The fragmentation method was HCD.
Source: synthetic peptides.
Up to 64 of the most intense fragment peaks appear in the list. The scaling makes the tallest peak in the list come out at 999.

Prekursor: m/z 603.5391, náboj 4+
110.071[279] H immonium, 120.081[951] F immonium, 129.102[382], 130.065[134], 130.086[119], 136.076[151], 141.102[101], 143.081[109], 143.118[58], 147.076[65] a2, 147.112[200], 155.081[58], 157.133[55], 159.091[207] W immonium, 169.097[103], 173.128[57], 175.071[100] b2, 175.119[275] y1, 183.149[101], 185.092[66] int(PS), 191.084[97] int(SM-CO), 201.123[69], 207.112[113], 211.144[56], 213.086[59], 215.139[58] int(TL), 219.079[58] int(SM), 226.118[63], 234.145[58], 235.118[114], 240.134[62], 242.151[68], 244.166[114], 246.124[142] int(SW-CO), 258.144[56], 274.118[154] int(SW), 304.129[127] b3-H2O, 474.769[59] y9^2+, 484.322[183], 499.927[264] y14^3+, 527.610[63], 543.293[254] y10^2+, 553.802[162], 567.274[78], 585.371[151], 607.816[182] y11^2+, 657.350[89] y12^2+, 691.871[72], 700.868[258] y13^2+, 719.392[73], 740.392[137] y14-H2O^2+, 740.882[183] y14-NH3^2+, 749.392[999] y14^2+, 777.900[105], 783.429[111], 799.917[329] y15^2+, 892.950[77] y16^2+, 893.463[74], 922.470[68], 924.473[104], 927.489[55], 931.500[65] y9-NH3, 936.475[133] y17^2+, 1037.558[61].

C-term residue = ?
The residue is arginine (R).

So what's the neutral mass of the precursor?
2410.127 Da, calculated as (m/z − 1.00728) × 4.

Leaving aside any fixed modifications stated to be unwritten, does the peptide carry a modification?
No reportable modification.

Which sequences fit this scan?
SSFSMSWTPSVEHSSGTARTLR 99%

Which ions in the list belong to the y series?
y1, y9, y10, y11, y12, y13, y14, y15, y16 and y17.

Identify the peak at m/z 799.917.
m/z 799.917 is assigned as y15^2+, that is, the last 15 residues (TPSVEHSSGTARTLR), charge 2+.

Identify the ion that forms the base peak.
The ion y14^2+ accounts for m/z 749.392: the last 14 residues (PSVEHSSGTARTLR), charge 2+.